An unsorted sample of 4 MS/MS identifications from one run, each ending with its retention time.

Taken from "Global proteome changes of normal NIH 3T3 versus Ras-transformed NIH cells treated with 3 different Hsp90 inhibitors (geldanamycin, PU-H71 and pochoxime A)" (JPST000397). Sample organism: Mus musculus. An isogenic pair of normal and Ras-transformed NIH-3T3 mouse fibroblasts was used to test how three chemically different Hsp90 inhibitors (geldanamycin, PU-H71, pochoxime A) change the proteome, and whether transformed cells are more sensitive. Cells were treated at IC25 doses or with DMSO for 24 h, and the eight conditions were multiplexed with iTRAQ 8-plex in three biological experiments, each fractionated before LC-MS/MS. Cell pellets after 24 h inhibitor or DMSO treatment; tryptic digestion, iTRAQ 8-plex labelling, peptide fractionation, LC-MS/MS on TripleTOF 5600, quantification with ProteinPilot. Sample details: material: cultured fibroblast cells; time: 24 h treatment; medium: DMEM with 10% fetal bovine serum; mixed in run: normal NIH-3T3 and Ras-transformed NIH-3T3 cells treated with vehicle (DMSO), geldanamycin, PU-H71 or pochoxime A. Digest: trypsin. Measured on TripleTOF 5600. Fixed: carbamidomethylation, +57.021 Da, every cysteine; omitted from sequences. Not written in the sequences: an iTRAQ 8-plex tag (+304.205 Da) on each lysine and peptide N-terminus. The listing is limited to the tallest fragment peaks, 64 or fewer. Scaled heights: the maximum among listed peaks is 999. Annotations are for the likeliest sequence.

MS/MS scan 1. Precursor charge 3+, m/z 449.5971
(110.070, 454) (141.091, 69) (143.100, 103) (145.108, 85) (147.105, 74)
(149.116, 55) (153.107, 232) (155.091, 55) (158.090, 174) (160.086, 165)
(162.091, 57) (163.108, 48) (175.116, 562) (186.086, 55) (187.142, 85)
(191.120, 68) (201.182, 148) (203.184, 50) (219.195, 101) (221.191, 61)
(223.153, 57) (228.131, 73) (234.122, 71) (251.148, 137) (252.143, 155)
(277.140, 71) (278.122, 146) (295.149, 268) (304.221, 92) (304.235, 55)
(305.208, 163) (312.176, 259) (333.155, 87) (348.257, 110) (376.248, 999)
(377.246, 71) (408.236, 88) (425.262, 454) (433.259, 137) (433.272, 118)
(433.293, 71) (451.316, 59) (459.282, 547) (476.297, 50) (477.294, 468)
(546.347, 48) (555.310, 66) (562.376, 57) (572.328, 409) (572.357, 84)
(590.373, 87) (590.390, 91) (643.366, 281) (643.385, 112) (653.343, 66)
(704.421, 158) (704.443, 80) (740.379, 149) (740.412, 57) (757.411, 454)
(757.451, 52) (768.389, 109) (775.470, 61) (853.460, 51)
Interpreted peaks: y1 +R = 175.12 | y2 +H = 312.18 | y3 +L = 425.26 | y4 +F = 572.33 | y5 +A = 643.37 | y6 +N = 757.41 | b1 +A = 376.25 | b2 +T = 477.29 | b3 +L = 590.37 | b4 +N = 704.42 | b5 +A = 775.47 | y1-NH3 = 158.09 | y2-NH3 = 295.15 | y3-NH3 = 408.24 | y4-NH3 = 555.31 | y6-NH3 = 740.38 | y7-NH3 = 853.46 | b2-H2O = 459.28 | b5-H2O = 757.45 | a1 = 348.26 | a3 = 562.38 | internal-NA = 186.09 | internal-LH-CO = 223.15 | internal-LN = 228.13 | internal-LH = 251.15 | internal-NAF = 333.16 | imm H = 110.07
Peptide: ATLNAFLHR
Confidence: 99%
RT: 32.2 min

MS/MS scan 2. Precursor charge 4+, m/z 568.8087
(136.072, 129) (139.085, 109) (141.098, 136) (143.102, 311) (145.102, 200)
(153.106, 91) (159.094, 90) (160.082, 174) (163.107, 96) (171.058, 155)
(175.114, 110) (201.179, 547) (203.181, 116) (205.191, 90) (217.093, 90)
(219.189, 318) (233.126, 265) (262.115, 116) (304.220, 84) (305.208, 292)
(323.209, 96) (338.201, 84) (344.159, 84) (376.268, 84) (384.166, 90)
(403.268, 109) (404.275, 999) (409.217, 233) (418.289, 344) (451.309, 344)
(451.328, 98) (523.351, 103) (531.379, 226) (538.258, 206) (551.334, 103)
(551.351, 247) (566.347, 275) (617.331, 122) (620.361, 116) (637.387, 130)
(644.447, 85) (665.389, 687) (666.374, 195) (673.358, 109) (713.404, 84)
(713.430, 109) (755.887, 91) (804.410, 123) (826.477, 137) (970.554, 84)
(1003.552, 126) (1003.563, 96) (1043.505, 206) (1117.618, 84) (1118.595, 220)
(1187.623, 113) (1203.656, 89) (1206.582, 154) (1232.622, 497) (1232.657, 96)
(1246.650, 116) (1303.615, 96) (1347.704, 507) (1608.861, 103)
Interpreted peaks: y1 +R = 175.11 | y3 +FS = 409.22 | y4 +E = 538.26 | y5 +K = 970.55 | y6 +F = 1117.62 | y7 +E = 1246.65 | y8 +T = 1347.70 | y9++ +Y = 755.89 | y10++ +P = 804.41 | b1 +V = 404.28 | b2 +F = 551.35 | b3 +N = 665.39 | a2 = 523.35 | a3 = 637.39 | imm Y = 136.07 | cleaved tag = 305.21
Peptide: VFNPYTEFKEFSR
Confidence: 99%
RT: 43.2 min

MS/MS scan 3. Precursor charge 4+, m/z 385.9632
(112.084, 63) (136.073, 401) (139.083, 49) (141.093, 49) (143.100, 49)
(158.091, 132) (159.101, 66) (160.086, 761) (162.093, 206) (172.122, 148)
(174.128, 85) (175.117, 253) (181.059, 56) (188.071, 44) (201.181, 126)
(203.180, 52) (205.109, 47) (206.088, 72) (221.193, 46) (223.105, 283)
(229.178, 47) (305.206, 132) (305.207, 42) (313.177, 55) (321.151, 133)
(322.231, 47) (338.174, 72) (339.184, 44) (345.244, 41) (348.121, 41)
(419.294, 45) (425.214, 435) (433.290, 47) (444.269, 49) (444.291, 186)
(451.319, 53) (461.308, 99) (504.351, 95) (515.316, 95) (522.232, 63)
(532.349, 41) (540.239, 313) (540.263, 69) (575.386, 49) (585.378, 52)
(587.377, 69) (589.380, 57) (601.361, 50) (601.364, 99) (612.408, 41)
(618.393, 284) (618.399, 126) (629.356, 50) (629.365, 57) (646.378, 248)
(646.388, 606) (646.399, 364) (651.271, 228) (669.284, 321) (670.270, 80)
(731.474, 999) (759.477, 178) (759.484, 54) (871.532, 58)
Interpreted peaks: y1 +R = 175.12 | y3 +SY = 425.21 | y4 +D = 540.24 | y5 +E = 669.28 | b1 +R = 461.31 | b2 +A = 532.35 | b3 +N = 646.39 | b4 +I = 759.48 | y1-NH3 = 158.09 | y2-NH3 = 321.15 | y4-H2O = 522.23 | y5-H2O = 651.27 | b2-NH3 = 515.32 | b3-NH3 = 629.37 | a2 = 504.35 | a3 = 618.40 | imm Y = 136.07
Peptide: RANILEDSYR
Confidence: 99%
RT: 20.2 min

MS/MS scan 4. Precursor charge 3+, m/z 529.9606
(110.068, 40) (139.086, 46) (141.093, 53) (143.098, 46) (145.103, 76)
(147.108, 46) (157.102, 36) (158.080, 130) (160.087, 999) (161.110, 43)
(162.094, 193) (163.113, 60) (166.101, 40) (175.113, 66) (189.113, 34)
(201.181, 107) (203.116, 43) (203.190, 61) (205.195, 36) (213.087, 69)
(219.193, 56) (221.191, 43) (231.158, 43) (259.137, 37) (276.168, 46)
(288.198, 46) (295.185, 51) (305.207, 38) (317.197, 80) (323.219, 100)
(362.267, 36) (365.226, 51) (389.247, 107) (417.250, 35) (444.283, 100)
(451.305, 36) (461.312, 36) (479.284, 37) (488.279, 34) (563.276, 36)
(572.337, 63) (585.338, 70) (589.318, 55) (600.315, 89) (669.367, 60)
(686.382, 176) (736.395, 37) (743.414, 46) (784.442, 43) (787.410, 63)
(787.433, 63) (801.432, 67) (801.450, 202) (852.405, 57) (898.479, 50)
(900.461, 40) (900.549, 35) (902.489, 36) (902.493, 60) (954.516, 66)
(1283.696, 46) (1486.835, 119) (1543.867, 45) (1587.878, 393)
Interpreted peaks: y2 +RT = 276.17 | y3 +L = 389.25 | y5 +AE = 589.32 | y6 +P = 686.38 | y7 +T = 787.43 | b1 +R = 461.31 | b1++ = 231.16 | b2++ +Q = 295.19 | b4 +PD = 801.45 | b5 +T = 902.49 | b8++ +PAE = 600.32 | y2-NH3 = 259.14 | y6-NH3 = 669.37 | b2-NH3 = 572.34 | precursor = 1587.88
Peptide: RQPDTPAELRT
Confidence: 99%
RT: 13.8 min